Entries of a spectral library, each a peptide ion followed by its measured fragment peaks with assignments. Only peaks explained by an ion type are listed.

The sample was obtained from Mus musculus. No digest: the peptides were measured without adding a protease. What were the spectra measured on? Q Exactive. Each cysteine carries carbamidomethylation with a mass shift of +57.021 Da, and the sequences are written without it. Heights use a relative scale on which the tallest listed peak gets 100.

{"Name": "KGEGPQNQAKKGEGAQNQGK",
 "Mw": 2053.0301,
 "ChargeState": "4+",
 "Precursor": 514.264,
 "moz": [1925.9524,1908.8958,1739.8802,1722.8569,1457.7445,1215.6428,888.4263,702.3500,597.3014,574.2963,557.2705,446.2384,372.1874,355.1583,315.1661,204.1343,186.1239,169.0973,147.1127,129.1026,102.0557],
 "height": [44,15,31,8,26,14,8,15,11,10,8,11,17,6,10,10,19,7,10,100,11],
 "ann": ["y19","y19-17","y17","b17","y14","y12","y9","y7","b6","y5","y5-17","y4","b4","b4-17","b3","y2","b2","b2-17","y1","y1-18","imm(E)"]}
Confidence: 99%

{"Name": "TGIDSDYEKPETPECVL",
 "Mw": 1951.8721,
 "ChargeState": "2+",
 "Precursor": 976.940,
 "moz": [1562.6809,1364.6356,1336.5856,1318.5739,1235.5443,1201.5742,1072.5312,1009.4451,944.4360,881.3467,752.3051,734.2920,718.3475,617.2933,589.2426,571.2280,554.2432,486.2001,474.2162,391.1995,387.1868,387.1339,328.1495,272.1597,231.1696,159.0761,136.0756,133.0430],
 "height": [25,19,89,36,25,21,40,16,42,31,19,17,15,93,29,21,17,47,16,31,56,100,44,32,20,33,40,23],
 "ann": ["b14","y11","b12","b12-18","b11","y10","y9","b9","y8","b8","b7","b7-18","y6","y5","b6","b6-18","internal-PETPE","internal-PECV","b5","y3","b4","internal-PEC","internal-PET","b3","y2","b2","imm(Y)","imm(C(cam))"]}
Confidence: 99%